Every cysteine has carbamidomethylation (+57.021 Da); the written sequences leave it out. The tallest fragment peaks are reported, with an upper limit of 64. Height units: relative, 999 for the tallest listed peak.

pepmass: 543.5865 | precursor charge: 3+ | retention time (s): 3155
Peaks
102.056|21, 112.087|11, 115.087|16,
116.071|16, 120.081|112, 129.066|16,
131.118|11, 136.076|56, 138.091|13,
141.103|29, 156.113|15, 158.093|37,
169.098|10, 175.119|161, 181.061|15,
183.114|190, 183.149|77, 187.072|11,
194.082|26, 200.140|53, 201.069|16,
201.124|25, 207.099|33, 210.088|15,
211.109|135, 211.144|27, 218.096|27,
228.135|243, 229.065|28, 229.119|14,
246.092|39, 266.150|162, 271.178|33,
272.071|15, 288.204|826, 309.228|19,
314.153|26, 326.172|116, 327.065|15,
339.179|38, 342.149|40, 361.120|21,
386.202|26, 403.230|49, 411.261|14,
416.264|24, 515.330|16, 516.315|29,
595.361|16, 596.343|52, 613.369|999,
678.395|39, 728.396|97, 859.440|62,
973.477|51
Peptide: ECGEAQFEYVLQR
Match confidence: probable
Close rivals: none close
Protein: Uncharacterized protein (HMPREF9195_01359, A0AA87TGH2)
Protein positions: 28-40
Precursor neutral mass: 1627.738 Da
Order taken from the database: E1-E8, L11-Q12
Peak labels:
y(1)	175.119
immonium F	120.081
immonium Y	136.076
y(5)	678.395
y(1)-NH3	158.093
y(3)	416.264
a(1)	102.056
y(4)	515.330
b(2)-H2O	272.071
immonium R-NH3	112.087
Likely interfering peptide: LNMDPIDLR/2 at m/z 543.79, with b(2) 228.135, y(2) 288.204, y(3) 403.230, y(4) 516.315, y(5) 613.369, y(6) 728.396, y(7) 859.440, y(8) 973.477

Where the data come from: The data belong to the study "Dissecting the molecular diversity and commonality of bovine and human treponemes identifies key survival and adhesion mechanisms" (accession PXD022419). Sample details: material: cell pellet. For digestion, trypsin was used. The instrument was Q Exactive.